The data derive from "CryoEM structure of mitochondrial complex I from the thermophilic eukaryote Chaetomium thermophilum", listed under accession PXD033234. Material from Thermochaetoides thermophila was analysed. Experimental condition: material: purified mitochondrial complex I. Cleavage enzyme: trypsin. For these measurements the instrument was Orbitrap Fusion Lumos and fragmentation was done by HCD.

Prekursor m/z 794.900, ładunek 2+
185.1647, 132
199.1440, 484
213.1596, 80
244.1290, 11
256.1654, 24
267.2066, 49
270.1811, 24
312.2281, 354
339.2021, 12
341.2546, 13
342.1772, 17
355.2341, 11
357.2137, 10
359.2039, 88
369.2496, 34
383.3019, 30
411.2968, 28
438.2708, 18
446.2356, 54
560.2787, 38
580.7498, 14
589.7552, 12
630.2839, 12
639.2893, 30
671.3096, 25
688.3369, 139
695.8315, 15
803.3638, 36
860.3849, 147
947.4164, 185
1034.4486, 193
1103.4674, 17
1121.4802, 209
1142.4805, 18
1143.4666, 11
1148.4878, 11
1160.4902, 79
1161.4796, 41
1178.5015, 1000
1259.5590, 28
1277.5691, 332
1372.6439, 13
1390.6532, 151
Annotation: y3 359.2039; y4 446.2356; y5 560.2787; y6 688.3369; y7 803.3638; y8 860.3849; y9 947.4164; y10 1034.4486; y11 1121.4802; y12 1178.5015; y12++ 589.7552; y13 1277.5691; y13++ 639.2893; y14 1390.6532; y14++ 695.8315; b2 199.1440; b3 312.2281; b4 411.2968; y3-NH3 342.1772; y6-NH3 671.3096; y11-H2O 1103.4674; y12-H2O 1160.4902; y12-NH3 1161.4796; y12-H2O++ 580.7498; y13-H2O 1259.5590; y13-H2O++ 630.2839; y14-H2O 1372.6439; a4 383.3019; int. VL-CO 185.1647; int. VL 213.1596; int. VGS 244.1290; int. LVG 270.1811; int. LVGS 357.2137; int. VLVG 369.2496
Plausible peptides:
  VVLVGSSSGDQNSPSR - secure
Calculated mass: 1587.7853 Da
Bonds covered: 12 of 15
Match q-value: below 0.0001
Protein: AAA+ ATPase domain-containing protein (CTHT_0001250, G0RZ07)
Residues: 568-583
Neutral mass: 1587.785 Da
Order taken from the database: P14-R16